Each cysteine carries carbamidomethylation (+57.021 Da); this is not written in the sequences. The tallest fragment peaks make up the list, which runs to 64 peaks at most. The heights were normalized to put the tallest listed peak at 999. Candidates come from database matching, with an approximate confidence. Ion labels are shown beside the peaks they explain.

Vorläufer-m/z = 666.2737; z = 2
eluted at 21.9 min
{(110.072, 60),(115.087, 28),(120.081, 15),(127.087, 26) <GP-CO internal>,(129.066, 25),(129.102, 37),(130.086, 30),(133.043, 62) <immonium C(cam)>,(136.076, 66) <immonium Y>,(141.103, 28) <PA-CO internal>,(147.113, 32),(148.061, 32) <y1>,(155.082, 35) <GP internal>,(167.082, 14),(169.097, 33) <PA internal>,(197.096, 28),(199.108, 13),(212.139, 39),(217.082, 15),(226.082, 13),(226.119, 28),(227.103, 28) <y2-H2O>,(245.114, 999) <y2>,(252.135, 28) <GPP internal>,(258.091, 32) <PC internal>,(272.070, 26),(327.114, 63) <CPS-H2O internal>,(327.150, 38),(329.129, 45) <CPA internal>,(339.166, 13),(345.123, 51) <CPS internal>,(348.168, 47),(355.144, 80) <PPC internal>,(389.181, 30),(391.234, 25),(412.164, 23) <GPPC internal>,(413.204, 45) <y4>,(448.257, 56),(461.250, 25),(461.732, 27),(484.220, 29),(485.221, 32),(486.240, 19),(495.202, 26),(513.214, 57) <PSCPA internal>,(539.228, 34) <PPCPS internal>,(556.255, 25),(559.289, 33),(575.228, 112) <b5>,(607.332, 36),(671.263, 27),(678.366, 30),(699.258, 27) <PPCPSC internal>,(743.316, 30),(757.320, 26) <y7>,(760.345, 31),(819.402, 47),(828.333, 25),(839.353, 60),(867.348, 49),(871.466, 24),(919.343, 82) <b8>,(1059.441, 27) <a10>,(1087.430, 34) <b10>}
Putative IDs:
#1 YGPPCPSCPAPE - 55%
#2 something unlisted - 45%

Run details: The sample under study is from Homo sapiens. Sample details: material: sputum. The proteins underwent trypsin digestion. For these measurements the instrument was Q Exactive HF.